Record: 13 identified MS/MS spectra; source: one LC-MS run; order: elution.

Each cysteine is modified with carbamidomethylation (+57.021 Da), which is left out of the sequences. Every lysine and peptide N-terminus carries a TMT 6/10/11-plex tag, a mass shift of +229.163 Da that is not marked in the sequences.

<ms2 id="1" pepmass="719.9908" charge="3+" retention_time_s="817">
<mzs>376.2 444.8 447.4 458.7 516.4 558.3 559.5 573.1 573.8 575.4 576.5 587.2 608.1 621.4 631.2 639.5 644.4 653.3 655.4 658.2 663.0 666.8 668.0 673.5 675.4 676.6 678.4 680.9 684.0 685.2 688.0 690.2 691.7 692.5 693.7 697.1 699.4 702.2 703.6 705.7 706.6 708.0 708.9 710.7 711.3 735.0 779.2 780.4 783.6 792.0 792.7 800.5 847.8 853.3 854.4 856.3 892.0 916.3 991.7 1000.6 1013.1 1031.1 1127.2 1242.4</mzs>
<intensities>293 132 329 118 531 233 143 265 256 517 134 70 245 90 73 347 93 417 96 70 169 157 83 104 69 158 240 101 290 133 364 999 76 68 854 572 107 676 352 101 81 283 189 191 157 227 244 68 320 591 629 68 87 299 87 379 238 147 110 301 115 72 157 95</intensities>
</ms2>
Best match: CCQTHDNCYDQAK (99%)
Chemical formula: C81[13C]8H138N24[15N]2O30S3 | Precursor mass error: +2.9 ppm
Assignments:
y1: 376.2
y2: 447.4
b5²⁺: 458.7
b6²⁺: 516.4
y3-NH3: 558.3
b7²⁺: 573.1
y3: 575.4
y3 iso1: 576.5
b8-H2O²⁺: 644.4
b8²⁺: 653.3
b3: 678.4
y4 or y9²⁺: 690.2
b9²⁺: 735.0
b4: 779.2
b4 iso1: 780.4
b10²⁺: 792.7
y5: 853.3
y5 iso1: 854.4
b11²⁺: 856.3
b12²⁺: 892.0
b5: 916.3
y8: 1242.4

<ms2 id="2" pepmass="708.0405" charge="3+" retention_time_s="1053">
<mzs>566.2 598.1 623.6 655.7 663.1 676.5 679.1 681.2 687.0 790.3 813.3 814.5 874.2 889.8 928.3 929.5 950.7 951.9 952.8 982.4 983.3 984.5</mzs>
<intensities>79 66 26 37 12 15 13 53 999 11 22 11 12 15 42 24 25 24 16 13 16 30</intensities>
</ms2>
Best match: DAQGPDDAKM(ox)NEK (90%)
Chemical formula: C80[13C]12H151N20[15N]3O31S | Precursor mass error: +0.8 ppm
Assignments:
y6²⁺: 598.1
b5-NH3: 681.2
b6: 813.3
b7: 928.3

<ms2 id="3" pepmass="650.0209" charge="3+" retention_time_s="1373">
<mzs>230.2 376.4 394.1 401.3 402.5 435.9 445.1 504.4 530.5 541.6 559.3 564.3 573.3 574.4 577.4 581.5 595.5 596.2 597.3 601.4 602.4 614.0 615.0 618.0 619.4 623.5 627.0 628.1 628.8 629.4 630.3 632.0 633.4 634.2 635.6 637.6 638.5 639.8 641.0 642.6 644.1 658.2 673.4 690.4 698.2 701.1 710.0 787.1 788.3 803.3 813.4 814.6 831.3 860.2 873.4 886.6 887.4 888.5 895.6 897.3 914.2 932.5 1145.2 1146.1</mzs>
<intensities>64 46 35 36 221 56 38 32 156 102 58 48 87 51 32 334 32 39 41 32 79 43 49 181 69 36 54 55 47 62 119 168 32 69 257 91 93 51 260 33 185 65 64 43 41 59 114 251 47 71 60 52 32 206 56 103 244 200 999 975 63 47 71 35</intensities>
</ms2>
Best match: GGGEQETQELASKR (99%)
Chemical formula: C75[13C]8H140N22[15N]2O29 | Precursor mass error: -0.9 ppm
Assignments:
b3: 401.3
y5²⁺: 402.5
b9²⁺: 573.3
y8²⁺: 581.5
y3-H2O: 601.4
y3: 619.4
a5 or b10²⁺: 630.3
parent-H2O³⁺: 644.1
b5: 658.2
y4-NH3: 673.4
y4: 690.4
y10²⁺: 710.0
b6: 787.1
y13²⁺: 831.3
b13²⁺: 887.4
y6: 932.5

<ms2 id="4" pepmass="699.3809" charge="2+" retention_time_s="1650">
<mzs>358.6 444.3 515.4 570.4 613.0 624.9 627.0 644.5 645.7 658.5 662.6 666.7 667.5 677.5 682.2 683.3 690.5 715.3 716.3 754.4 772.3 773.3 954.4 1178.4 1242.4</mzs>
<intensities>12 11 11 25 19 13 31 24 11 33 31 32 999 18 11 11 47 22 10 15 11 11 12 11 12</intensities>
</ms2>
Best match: TLAEACM(ox)K (90%)
Chemical formula: C53[13C]8H106N12[15N]2O18S2 | Precursor mass error: +0.9 ppm
Assignments:
b2: 444.3
b4: 644.5
parent-H2O²⁺: 690.5
b5: 715.3
b5 iso1: 716.3

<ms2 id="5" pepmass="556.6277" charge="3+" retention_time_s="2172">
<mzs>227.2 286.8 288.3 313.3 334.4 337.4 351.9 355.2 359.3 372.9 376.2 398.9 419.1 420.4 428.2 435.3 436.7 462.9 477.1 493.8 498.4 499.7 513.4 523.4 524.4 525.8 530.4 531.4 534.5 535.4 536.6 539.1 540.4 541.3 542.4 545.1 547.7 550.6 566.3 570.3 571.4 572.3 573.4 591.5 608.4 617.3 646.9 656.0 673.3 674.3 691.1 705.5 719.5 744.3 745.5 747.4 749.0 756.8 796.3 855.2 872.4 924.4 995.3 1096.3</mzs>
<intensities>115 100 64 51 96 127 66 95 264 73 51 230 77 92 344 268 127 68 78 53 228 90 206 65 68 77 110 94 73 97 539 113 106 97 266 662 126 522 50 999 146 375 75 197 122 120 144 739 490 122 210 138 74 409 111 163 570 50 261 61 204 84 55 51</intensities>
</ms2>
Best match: EPGGPEQATHFIR (99%)
Chemical formula: C71[13C]4H115N20[15N]O22 | Precursor mass error: -1.0 ppm
Assignments:
y4²⁺: 286.8
y2: 288.3
y5²⁺: 337.4
b1: 359.3
y6²⁺: 372.9
b6²⁺: 398.9
a2: 428.2
y3: 435.3
y7²⁺: 436.7
b7²⁺: 462.9
b8²⁺: 498.4
b3: 513.4
parent-H2O³⁺: 550.6
b4: 570.3
b4 iso1: 571.4
y4: 572.3
y4 iso1: 573.4
b10-H2O²⁺: 608.4
b10²⁺: 617.3
y5: 673.3
y5 iso1: 674.3
b11²⁺: 691.1
y6: 744.3
y6 iso1: 745.5
b12²⁺: 747.4
b6: 796.3
y7: 872.4
b7: 924.4

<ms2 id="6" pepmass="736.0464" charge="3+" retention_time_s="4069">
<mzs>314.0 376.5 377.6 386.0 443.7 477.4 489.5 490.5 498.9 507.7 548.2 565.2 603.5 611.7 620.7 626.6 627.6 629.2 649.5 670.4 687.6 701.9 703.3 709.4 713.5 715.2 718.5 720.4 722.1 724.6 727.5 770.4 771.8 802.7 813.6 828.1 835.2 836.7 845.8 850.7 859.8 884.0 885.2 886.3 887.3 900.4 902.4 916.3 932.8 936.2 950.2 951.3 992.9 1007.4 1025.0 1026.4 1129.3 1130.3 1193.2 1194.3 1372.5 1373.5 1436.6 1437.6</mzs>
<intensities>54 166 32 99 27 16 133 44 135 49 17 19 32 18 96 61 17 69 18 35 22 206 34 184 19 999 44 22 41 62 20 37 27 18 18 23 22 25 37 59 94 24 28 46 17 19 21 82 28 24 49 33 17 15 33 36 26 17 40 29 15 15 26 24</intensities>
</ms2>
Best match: IM(ox)IMTDQDQDGSHIK (95%)
Chemical formula: C87[13C]8H158N22[15N]2O31S2 | Precursor mass error: -0.1 ppm
Assignments:
y3²⁺: 314.0
y1: 376.5
y1 iso1: 377.6
y5²⁺: 386.0
y2: 489.5
y7²⁺: 507.7
b3: 603.5
y3: 626.6
y3 iso1: 627.6
y9²⁺: 629.2
y5: 770.4
b13²⁺: 859.8
b14²⁺: 916.3
b10: 1436.6
b10 iso1: 1437.6

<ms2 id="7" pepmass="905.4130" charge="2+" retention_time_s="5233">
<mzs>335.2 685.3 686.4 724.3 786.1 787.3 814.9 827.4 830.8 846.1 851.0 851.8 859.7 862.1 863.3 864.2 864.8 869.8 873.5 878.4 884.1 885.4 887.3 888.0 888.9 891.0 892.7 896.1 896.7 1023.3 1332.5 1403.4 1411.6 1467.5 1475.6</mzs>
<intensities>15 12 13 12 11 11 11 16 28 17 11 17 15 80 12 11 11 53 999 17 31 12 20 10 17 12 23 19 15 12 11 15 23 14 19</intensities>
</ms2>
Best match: LGSECM(ox)YFLECR (90%)
Chemical formula: C74[13C]4H121N18[15N]O24S3 | Precursor mass error: +0.9 ppm
Assignments: -

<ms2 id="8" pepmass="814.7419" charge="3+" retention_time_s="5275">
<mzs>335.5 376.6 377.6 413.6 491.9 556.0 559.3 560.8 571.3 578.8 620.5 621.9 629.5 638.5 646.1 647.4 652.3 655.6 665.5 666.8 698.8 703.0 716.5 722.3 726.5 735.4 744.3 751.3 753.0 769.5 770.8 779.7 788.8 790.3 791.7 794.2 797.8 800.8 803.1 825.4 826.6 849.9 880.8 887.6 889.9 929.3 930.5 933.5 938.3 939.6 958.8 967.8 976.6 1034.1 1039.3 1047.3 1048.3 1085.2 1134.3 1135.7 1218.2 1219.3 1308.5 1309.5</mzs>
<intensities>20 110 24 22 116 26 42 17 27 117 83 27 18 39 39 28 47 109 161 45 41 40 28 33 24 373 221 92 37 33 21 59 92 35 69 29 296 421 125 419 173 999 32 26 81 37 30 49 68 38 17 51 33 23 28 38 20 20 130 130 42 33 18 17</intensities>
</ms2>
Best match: LCCSVPTSPATTICSSDK (90%)
Chemical formula: C95[13C]8H174N24[15N]2O35S3 | Precursor mass error: +1.3 ppm
Assignments:
y1: 376.6
y1 iso1: 377.6
y4-H2O: 647.4
y4: 665.5
b12-H2O²⁺ or b12-NH3²⁺: 744.3
b12²⁺: 753.0
y13-H2O²⁺ or y13-NH3²⁺: 788.8
y13²⁺: 797.8
b13-H2O²⁺: 800.8
y5: 825.4
b16²⁺: 976.6
b17²⁺: 1034.1

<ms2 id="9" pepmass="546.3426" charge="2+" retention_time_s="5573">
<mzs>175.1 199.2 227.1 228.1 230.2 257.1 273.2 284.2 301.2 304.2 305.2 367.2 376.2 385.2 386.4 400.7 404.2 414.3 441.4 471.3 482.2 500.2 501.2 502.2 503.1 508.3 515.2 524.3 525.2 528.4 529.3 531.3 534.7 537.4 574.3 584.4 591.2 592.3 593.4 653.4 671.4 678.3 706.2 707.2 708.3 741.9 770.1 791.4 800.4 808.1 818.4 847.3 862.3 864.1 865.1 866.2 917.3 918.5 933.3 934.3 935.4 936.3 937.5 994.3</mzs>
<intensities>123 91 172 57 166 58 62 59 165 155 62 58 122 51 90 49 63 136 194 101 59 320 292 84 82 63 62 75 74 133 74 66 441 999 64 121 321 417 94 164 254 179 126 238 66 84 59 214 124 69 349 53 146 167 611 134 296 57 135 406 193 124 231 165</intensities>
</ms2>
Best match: ALGLSFVR (99%)
Chemical formula: C48[13C]4H87N12[15N]O12 | Precursor mass error: +0.4 ppm
Assignments:
y1: 175.1
y2-NH3: 257.1
a1: 273.2
b1: 301.2
y3-NH3: 404.2
b2: 414.3
b3: 471.3
y4: 508.3
parent-H2O²⁺: 537.4
b4: 584.4
b5-H2O: 653.4
b5: 671.4
y6: 678.3
y7: 791.4
b6-H2O: 800.4
b6: 818.4

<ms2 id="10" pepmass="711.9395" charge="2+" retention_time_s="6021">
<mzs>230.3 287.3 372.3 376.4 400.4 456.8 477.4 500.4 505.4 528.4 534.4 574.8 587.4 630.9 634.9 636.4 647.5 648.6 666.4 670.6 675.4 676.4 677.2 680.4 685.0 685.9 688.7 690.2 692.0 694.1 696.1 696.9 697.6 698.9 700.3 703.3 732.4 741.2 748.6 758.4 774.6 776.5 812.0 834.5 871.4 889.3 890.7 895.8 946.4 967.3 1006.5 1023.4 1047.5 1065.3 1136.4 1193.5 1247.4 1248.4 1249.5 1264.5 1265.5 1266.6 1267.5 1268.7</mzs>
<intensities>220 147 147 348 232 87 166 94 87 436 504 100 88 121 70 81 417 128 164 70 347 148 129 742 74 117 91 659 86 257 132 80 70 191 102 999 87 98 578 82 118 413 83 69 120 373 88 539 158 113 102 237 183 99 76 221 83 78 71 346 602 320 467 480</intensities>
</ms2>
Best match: GLQFTLGTK (99%)
Chemical formula: C60[13C]8H113N13[15N]2O17 | Precursor mass error: -0.2 ppm
Assignments:
b1: 287.3
a2: 372.3
y1: 376.4
b2: 400.4
y2: 477.4
a3: 500.4
b3: 528.4
y3: 534.4
y4: 647.5
y4 iso1: 648.6
b4: 675.4
b4 iso1: 676.4
parent-H2O²⁺: 703.3
y5: 748.6
b5: 776.5

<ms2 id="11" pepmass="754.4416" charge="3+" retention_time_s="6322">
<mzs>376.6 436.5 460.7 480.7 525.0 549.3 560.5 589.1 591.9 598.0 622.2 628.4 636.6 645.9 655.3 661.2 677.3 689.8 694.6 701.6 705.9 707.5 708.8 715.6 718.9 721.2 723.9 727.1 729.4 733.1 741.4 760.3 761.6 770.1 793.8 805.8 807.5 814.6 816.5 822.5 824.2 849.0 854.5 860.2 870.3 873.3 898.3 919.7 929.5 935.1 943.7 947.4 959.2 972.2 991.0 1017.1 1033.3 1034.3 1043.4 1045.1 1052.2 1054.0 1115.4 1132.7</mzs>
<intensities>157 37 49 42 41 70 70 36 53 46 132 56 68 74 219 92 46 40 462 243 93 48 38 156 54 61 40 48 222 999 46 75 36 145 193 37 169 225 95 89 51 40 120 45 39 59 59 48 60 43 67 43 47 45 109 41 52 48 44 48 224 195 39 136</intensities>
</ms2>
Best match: DAESQLVLQEWKK (99%)
Chemical formula: C94[13C]12H172N21[15N]3O29 | Precursor mass error: -0.3 ppm
Assignments:
y7²⁺: 694.6
y2: 733.1
b5: 760.3
b6: 873.3
b12²⁺: 943.7
y12²⁺: 959.2

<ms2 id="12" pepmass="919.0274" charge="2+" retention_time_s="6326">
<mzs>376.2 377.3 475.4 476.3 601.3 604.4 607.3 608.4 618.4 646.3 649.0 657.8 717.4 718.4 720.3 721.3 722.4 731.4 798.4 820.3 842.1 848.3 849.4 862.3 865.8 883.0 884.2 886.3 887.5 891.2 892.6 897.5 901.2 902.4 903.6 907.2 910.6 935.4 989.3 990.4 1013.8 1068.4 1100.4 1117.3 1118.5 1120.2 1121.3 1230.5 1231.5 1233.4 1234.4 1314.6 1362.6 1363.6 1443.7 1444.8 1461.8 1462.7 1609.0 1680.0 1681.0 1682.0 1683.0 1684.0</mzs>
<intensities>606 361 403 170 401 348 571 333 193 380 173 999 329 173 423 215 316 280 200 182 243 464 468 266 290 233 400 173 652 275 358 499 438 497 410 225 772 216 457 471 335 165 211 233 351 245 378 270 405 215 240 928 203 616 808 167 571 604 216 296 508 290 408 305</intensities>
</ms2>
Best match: FTELQSGQLEVK (99%)
Chemical formula: C77[13C]8H139N17[15N]2O25 | Precursor mass error: +0.2 ppm
Assignments:
y1: 376.2
y2: 475.4
y2 iso1: 476.3
y3: 604.4
b3: 607.3
y4: 717.4
y4 iso1: 718.4
b4: 720.3
b4 iso1: 721.3
a5: 820.3
b5: 848.3
y6: 902.4
b6: 935.4
y7: 989.3
y8: 1117.3
y9: 1230.5
b9: 1233.4
b10: 1362.6
b11-H2O or y11-NH3: 1443.7
b11: 1461.8
b11 iso1: 1462.7

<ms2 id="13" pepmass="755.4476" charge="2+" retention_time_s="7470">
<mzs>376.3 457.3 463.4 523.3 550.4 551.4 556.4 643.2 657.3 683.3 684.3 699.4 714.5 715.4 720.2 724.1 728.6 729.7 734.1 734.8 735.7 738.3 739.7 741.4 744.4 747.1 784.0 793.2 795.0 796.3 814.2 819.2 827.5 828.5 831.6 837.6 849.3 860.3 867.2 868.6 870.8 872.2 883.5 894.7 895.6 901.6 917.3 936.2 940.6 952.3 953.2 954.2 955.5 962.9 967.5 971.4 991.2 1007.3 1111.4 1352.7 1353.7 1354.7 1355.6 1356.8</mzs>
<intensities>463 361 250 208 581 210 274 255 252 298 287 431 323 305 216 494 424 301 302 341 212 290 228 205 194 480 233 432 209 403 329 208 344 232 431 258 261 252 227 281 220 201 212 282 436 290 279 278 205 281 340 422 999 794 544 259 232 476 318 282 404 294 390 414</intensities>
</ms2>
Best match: GLGVSALCFK (99%)
Chemical formula: C63[13C]8H118N14[15N]2O17S | Precursor mass error: +1.0 ppm
Assignments:
y1: 376.3
b3: 457.3
y2: 523.3
b4: 556.4
b5: 643.2
y3: 683.3
b6: 714.5
y4: 796.3
b7: 827.5
b7 iso1: 828.5
y5: 867.2
y6: 954.2

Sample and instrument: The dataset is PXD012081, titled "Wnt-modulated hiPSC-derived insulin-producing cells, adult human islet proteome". The sample was obtained from Homo sapiens. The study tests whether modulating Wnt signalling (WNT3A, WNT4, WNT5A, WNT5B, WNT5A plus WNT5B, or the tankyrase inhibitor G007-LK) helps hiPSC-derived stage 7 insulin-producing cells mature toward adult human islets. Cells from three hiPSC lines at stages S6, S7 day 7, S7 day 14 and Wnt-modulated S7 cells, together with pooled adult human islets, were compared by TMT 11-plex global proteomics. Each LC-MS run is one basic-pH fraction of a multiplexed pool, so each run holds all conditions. Sample conditions: run type: fraction series; material: hiPSC-derived pancreatic endocrine cells and adult pancreatic islets (mixed in TMT pool); extract: basic pH reversed-phase peptide fraction. The protease used was trypsin. For these measurements the instrument was Orbitrap Fusion and fragmentation was done by CID. Fragment masses are of low resolution, good to about 0.5 m/z.